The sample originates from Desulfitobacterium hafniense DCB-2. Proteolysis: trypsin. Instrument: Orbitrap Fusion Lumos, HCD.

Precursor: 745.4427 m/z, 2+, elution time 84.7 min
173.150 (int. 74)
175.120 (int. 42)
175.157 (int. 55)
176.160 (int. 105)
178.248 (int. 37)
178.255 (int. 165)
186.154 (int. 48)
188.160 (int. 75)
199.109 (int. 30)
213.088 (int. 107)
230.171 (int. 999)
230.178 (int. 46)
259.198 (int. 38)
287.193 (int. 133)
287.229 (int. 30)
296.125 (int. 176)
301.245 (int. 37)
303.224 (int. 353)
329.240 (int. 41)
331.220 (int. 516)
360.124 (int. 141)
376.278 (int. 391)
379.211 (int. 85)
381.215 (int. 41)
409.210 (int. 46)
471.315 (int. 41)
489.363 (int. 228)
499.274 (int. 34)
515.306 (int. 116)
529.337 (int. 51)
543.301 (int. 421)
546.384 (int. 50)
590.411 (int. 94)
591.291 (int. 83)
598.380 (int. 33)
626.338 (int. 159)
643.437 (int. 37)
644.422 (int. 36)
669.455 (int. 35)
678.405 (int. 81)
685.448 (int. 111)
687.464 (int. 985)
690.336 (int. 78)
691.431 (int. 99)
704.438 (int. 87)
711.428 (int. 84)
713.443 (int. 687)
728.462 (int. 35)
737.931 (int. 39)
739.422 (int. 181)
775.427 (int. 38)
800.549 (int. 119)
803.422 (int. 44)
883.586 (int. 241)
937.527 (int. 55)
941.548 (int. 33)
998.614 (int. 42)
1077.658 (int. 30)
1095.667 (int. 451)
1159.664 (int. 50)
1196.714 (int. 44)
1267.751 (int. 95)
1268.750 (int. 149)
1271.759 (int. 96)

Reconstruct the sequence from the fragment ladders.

The precursor sits at m/z 745.4427 with charge 2+, so the neutral mass is 1488.871 Da.

Reading from the C-terminal end, the y series starts at water plus a proton (19.018):
y1 376.278: +357.260 = K(+229.16)
y2 489.363: +113.085 = L/I
y3 590.411: +101.048 = T
y4 687.464: +97.053 = P
y5 800.549: +113.085 = L/I
y 1159.664: +359.115 = a gap (residues unknown)
The last y ion falls 330.21 short of MH+, which corresponds to T with the terminal +229.16

In the b series, reading runs from the N-terminus and begins at a proton (1.007):
b1 331.220: +330.213 = T with the terminal +229.16
b3 543.301: +212.081 = possibly D + P (order not shown)
b4 690.336: +147.035 = M(+15.99)
b5 803.422: +113.086 = L/I

Combined: (tmt)-T[212.081]M(ox)LPTLK(tmt). These steps give only the mass of each gap. L is written for L/I.

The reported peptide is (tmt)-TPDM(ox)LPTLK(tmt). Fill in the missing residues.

PD weighs 212.080, for the gap of 212.081.
Total: 1488.863 Da calculated, 1488.871 Da from the precursor.

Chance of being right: 0.99
Peak identities: cleaved tag (230.17), a1 (303.22), b1 (331.22), internal PDM(ox) (360.12), y1 (376.28), y2 (489.36), a3 (515.31), b3 (543.30), y3 (590.41), b4-CH4SO (626.34), y4-H2O (669.46), y4 (687.46), b4 (690.34), parent-CH4SO++ (713.44), b5-CH4SO (739.42), a5 (775.43), y5 (800.55), b5 (803.42), y6-CH4SO (883.59), b7-CH4SO (937.53), y7-CH4SO (998.61), y8-CH4SO (1095.67), y8 (1159.66)